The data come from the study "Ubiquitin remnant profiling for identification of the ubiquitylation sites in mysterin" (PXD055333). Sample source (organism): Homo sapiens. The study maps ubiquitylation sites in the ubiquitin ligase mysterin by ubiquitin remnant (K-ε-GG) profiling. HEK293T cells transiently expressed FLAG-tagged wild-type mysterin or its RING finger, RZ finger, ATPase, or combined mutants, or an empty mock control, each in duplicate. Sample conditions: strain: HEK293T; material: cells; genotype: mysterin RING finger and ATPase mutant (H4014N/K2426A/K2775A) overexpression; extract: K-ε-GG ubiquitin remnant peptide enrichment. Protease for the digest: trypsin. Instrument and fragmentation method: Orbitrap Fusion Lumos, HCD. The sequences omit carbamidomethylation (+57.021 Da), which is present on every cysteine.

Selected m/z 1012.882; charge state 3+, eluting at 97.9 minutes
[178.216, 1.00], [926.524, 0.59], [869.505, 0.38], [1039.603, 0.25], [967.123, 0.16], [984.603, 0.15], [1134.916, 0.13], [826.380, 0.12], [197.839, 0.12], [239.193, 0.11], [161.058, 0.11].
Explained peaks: y7 = 869.505; y8 = 926.524; y9 = 1039.603
Top candidate: LAQTSDVNK[+114.0429]MTPSNIAIVLGPNLLWAR, toss-up, 60%
Neutral mass: 3035.624 Da